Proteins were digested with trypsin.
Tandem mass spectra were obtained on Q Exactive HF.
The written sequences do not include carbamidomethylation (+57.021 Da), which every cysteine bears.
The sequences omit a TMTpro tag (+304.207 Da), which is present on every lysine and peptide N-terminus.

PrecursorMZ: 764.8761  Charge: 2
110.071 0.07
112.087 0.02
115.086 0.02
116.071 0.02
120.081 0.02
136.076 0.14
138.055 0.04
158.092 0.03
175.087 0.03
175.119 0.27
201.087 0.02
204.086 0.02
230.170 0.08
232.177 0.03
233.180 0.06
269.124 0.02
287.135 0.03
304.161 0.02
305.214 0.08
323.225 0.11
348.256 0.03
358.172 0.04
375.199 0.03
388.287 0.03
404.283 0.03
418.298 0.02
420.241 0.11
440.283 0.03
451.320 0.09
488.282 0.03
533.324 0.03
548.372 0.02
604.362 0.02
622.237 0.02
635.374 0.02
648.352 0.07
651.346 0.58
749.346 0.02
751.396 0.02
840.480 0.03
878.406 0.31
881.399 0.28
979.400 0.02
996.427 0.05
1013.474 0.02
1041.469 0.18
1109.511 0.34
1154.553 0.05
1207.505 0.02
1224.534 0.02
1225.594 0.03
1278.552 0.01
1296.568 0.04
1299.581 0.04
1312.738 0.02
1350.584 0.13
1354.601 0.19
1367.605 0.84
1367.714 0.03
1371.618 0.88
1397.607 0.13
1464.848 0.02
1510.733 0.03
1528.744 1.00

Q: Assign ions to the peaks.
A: 1528.744 [prec] | 651.346 [y_5] | 1109.511 [y_9] | 878.406 [b_5] | 881.399 [y_7] | 175.119 [y_1] | 1041.469 [b_6] | 136.076 [immonium Y] | 420.241 [b_1] | 305.214 [whole tag] | 648.352 [b_3] | 996.427 [y_8] | 1154.553 [b_7] | 358.172 [y_3-NH3] | 1225.594 [b_8] | 375.199 [y_3] | 287.135 [y_2-NH3] | 488.282 [y_4] | 158.092 [y_1-NH3] | 533.324 [b_2] | 1013.474 [a_6] | 749.346 [y_6-NH3] | 304.161 [y_2] | 979.400 [y_8-NH3] | 112.087 [immonium R-NH3]

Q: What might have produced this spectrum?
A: DIDDDYLAER (firm, 99%)

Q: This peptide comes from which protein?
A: TBC1 domain containing kinase (Tbck, A0ABK0M685), residues 311 to 320; number of other genes with the same peptide: 1.

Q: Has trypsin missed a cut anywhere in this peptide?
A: No missed cleavages.

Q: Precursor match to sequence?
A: Using the theoretical m/z of 764.8762, one obtains an error of -0.1 ppm.

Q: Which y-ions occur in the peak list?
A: y1, y2, y3, y4, y5, y7, y8 and y9.